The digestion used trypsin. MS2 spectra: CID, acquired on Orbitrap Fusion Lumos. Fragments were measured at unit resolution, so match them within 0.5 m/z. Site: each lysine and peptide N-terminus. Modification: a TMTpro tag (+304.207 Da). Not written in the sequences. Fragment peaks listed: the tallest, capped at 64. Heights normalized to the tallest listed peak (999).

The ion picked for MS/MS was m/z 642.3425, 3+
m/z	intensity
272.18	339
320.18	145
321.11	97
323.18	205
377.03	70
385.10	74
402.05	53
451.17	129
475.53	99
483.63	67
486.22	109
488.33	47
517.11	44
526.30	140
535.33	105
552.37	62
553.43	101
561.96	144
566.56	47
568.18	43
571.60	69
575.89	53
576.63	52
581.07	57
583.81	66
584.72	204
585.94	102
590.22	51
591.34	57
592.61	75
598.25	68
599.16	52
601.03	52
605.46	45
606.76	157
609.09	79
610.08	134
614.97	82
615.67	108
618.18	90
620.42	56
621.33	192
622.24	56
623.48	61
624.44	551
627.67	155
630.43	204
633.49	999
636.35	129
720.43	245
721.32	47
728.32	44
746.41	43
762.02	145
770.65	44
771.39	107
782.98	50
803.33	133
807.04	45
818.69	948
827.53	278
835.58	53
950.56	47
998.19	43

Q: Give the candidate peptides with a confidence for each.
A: SPEGQFTQLM[Oxidation]TLPR
Estimated probability: 0.99
Runners-up: nothing close

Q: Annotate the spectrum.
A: {"y(5)": 633.49, "b(12)-18(2+)": 818.69, "y(2)": 272.18, "b(12)(2+)": 827.53, "b(10)(2+)": 720.43, "b(11)-18(2+)": 762.02, "y(9)(2+)": 561.96, "b(7)(2+)": 526.30, "b(5)": 803.33, "parent-18(3+)": 636.35, "y(4)": 486.22, "b(3)": 618.18, "y(3)": 385.10, "y(8)(2+)": 488.33, "b(6)": 950.56, "y(6)-18": 728.32, "y(6)": 746.41}

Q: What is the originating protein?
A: Phosphatidate cytidylyltransferase, mitochondrial (Tamm41, Q3TUH1), residues 240 to 253.